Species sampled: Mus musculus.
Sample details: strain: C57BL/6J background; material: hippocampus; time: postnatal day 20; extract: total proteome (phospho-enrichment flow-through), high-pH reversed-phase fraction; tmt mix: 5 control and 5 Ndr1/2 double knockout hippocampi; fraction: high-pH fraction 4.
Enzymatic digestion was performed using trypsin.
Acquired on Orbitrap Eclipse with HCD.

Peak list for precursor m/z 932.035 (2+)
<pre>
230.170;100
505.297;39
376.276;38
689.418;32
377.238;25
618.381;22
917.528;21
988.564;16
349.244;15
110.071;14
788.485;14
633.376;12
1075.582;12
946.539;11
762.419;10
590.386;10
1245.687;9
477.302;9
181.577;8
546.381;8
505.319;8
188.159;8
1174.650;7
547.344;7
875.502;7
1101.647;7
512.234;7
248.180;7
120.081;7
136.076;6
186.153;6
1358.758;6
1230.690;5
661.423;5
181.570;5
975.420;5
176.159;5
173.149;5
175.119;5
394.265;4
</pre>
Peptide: [TMT6plex]-FQLAVEALEQEK[TMT6plex] (99%)
Modified residues: a TMT 6/10/11-plex tag on the N-terminus and a TMT 6/10/11-plex tag on K12
Monoisotopic mass: 1862.0555 Da
Bond coverage: 11 of 11
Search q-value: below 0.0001
Protein match: Nestin (Nes, Q6P5H2)
Order not shown by the fragments: none
Peaks accounted for:
120.081,imm F
230.170,whole tag
349.244,a(1)
376.276,y(1)
377.238,b(1)
477.302,a(2)
505.297,b(2)
505.319,y(2)
590.386,a(3)
618.381,b(3)
633.376,y(3)
661.423,a(4)
689.418,b(4)
762.419,y(4)
788.485,b(5)
875.502,y(5)
917.528,b(6)
946.539,y(6)
988.564,b(7)
1075.582,y(7)
1101.647,b(8)
1174.650,y(8)
1230.690,b(9)
1245.687,y(9)
1358.758,b(10)